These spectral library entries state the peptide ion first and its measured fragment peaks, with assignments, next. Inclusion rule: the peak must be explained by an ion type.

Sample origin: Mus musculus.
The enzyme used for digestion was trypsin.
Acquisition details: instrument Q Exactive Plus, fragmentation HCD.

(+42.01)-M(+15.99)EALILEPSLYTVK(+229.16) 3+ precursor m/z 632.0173
102.0551	34 imm E
136.0753	455 imm Y
157.0967	52 internal-PS-28
162.0579	60 a1
167.0810	138 internal-PS-18
173.0916	40 internal-EA-28
173.1280	119 internal-SL-28
185.0915	140 internal-PS
185.1277	40 internal-AL
190.0527	999 b1
199.1799	151 internal-LI-28
201.0864	101 internal-EA
201.1230	50 internal-SL
215.1387	42 internal-LE-28
227.1746	143 internal-LI
230.1695	359 cleaved tag
237.1224	49 internal-YT-28
243.1332	79 internal-LE
247.1073	34 internal-YT-18
255.0965	118 b2-64
265.1176	37 internal-YT
280.1646	154 internal-PSL-18
298.1748	118 internal-PSL
298.2119	34 internal-ALI
314.1697	109 internal-EAL
319.0948	571 b2
326.1332	43 b3-64
376.2745	930 y1
390.1316	733 b3
427.2536	32 internal-EALI
475.3426	447 y2
503.2157	280 b4
518.8140	32 y7^2+
576.3901	432 y3
616.2993	97 b5
721.4437	72 y4-18
739.4520	280 y4
852.5391	40 y5
939.5642	34 y6
1036.6201	97 y7
How sure: near certain

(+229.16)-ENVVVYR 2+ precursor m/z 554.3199
112.0870	38 imm R-17
136.0753	999 imm Y
158.0918	85 y1-17
175.1185	383 y1
230.1694	540 cleaved tag
321.1541	103 y2-17
331.2173	43 a1
359.2129	53 b1
473.2552	109 b2
536.3195	59 y4
544.3269	71 a3
572.3225	229 b3
671.3904	225 b4
749.4262	52 y6
770.4597	105 b5
How sure: near certain

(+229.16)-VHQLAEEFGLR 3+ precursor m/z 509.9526
101.0711	415 imm Q
102.0551	136 imm E
110.0713	309 imm H
120.0806	258 imm F
158.0919	124 y1-17
173.0916	57 internal-AE-28
175.1183	330 y1
201.0864	114 internal-AE
230.1694	437 cleaved tag
233.6516	226 b2^2+
259.0915	46 internal-EE
271.1755	61 y2-17
297.6806	993 b3^2+
301.2427	205 a1
328.1964	73 y3-17
329.2374	554 b1
330.1282	57 internal-AEE
345.2232	143 y3
345.7095	40 b4-17^2+
354.2221	174 b4^2+
389.7406	56 b5^2+
438.3011	158 a2
466.2961	999 b2
475.2637	66 y4-17
492.2910	290 y4
566.3593	43 a3
594.3541	214 b3
603.3233	49 y5-18
621.3331	208 y5
732.3635	54 y6-18
750.3752	267 y6
821.4117	427 y7
934.4940	115 y8
How sure: near certain